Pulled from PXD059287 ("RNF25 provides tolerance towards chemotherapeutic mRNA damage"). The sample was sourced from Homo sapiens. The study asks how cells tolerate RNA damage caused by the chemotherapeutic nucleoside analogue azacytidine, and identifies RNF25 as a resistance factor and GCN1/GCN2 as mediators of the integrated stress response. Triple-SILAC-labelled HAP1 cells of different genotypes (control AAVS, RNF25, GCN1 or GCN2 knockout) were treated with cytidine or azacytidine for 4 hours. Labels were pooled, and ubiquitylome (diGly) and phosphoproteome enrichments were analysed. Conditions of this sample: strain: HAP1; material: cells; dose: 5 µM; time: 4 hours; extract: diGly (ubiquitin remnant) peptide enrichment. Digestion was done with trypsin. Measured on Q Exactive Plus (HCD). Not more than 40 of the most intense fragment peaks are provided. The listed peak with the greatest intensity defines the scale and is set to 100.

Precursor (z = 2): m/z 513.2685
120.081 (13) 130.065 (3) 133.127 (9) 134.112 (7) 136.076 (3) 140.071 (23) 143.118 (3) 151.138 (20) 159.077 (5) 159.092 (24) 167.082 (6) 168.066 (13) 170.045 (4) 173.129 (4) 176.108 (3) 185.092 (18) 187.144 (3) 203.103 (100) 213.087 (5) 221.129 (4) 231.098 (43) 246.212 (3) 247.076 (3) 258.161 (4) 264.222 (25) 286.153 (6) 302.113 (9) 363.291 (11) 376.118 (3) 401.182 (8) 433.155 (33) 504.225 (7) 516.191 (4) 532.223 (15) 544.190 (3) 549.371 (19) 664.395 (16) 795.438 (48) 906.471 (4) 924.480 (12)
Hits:
#1 TEMDWVLK(+4.03) [99%]
Modifications: a SILAC label on K8
Calculated monoisotopic mass: 1024.5201 Da
Precursor mass error: +2.3 ppm
Intensity explained: 78%
Backbone bonds with an ion: 7 of 7
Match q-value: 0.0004
From protein: Heterogeneous nuclear ribonucleoprotein F (HNRNPF, P52597)
Location: 91-98
Organism: Homo sapiens
Observed mass: 1024.522 Da
Residues the ladder does not order: none
Fragment assignments: 151.138 y1, 264.222 y2, 363.291 y3, 549.371 y4, 664.395 y5, 795.438 y6, 924.480 y7, 231.098 b2, 133.127 y1-H2O, 134.112 y1-NH3, 246.212 y2-H2O, 906.471 y7-H2O, 213.087 b2-H2O, 203.103 a2, 247.076 int(MD), 258.161 int(WV-CO), 286.153 int(WV), 302.113 int(DW), 376.118 int(EMD), 401.182 int(DWV), 433.155 int(MDW), 532.223 int(MDWV), 159.092 immonium W